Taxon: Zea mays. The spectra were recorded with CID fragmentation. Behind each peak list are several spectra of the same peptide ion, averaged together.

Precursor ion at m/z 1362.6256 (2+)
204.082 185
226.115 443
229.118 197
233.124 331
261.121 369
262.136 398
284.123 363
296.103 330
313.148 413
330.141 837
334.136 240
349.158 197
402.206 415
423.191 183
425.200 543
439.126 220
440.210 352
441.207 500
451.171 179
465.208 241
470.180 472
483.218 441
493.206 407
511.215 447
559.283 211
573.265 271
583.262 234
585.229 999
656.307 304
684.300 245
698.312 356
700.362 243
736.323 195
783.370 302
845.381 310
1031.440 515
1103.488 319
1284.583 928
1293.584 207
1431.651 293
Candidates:
1. YPSYPQSQGWVFPGVGEFIC(+57.02)YDK, 99%
Elemental formula: C129H174N28O36S; Intensity explained: 70%; Cleavages seen: 11 of 22; Taxon: Zea mays; Stretches of unproven order: Y1-P2, S3-Y4, P5-Q6, S7-V11, P13-V15, G16-E17, D22-K23
Marked peaks: 585.229 -> y4; 1284.583 -> y11; 330.141 -> b3-H2O; 425.200 -> y3; 1031.440 -> y8; 441.207 -> int PQSQ; 511.215 -> b4; 226.115 -> int PQ; 483.218 -> a4; 313.148 -> int PQS; 493.206 -> b4-H2O; 262.136 -> y2; 261.121 -> b2; 698.312 -> y5; 440.210 -> int PGVGE; 233.124 -> a2; 845.381 -> y6; 1431.651 -> y12; 573.265 -> int PSYPQ; 684.300 -> int PQSQGW; 334.136 -> int GEF; 439.126 -> int C(+57.02)YD; 1293.584 -> b11; 736.323 -> b6